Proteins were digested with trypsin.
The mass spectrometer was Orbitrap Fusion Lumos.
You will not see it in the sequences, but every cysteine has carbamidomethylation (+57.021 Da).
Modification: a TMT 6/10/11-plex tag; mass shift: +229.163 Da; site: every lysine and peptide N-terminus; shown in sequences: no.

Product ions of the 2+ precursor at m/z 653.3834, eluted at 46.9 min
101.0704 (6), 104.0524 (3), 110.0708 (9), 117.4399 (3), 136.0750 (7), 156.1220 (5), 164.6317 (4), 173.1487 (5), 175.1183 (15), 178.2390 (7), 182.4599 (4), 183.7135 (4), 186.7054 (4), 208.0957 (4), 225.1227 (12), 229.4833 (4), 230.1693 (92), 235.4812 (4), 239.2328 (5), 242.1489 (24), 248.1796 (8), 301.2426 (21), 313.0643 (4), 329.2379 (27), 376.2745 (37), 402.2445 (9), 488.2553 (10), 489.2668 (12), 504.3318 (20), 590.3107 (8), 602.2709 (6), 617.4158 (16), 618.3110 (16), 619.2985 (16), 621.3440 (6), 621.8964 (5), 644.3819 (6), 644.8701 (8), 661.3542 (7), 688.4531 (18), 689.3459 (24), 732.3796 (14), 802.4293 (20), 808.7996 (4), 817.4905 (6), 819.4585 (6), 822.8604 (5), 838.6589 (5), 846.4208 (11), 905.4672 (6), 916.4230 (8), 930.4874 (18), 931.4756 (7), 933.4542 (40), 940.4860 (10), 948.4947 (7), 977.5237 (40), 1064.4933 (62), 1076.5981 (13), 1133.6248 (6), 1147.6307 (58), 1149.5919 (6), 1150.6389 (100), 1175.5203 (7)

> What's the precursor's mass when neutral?
Multiplying (m/z − 1.00728) by 2 gives a neutral mass of 1304.752 Da.

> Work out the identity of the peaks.
376.2745: y1 +K
504.3318: y2 +Q
617.4158: y3 +I
688.4531: y4 +A
817.4905: y5 +E
489.2668: b2 +MQ
618.3110: b3 +E
689.3459: b4 +A
802.4293: b5 +I
930.4874: b6 +Q
590.3107: a3
661.3542: a4
644.3819: prec-H2O++
644.8701: prec-NH3++
101.0704: Q immonium
104.0524: M immonium
230.1693: intact tag

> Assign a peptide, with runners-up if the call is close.
MQEAIQK 95%